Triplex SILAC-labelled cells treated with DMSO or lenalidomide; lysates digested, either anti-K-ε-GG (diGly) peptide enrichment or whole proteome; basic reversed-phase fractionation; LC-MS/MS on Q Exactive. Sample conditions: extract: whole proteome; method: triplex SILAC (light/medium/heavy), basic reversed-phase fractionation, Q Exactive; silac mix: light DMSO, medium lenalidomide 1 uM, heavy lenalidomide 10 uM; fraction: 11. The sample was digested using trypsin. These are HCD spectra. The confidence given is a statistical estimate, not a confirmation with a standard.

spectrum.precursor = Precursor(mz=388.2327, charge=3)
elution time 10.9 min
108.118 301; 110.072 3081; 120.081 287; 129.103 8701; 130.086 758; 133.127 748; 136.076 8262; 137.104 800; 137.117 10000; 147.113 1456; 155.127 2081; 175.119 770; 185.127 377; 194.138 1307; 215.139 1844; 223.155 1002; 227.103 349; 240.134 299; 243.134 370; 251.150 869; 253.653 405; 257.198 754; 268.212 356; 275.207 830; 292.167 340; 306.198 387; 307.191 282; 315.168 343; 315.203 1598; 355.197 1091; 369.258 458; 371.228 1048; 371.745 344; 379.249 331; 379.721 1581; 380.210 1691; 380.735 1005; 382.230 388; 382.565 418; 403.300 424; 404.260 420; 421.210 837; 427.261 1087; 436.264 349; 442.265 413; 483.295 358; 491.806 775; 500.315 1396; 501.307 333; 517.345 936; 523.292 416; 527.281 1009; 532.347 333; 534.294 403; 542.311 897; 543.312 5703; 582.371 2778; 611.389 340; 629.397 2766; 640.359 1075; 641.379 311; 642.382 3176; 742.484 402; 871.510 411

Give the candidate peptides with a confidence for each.
YKELPEKKK, probability 0.99

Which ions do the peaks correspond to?
y1-H2O 129.103
y1-NH3 130.086
immonium Y 136.076
y1 147.113
y2-H2O 257.198
y2 275.207
b2 292.167
y5-H2O 2+ 306.198
y5 2+ 315.203
internal PEK 355.197
internal KEL 371.228
y6 2+ 371.745
precursor-H2O 3+ 382.230
precursor-H2O 3+ iso1 382.565
y3 403.300
b3 421.210
y7-H2O 2+ 427.261
y7 2+ 436.264
internal PEKK 483.295
y8-NH3 2+ 491.806
y8 2+ 500.315
y4 532.347
b4 534.294
y5-H2O 611.389
y5 629.397
y6 742.484

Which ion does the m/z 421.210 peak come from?
m/z 421.210 corresponds to b3, i.e. the first 3 residues (YKE), charge 1+.

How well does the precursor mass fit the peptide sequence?
From the calculated m/z, 388.2325, an error of +0.4 ppm follows.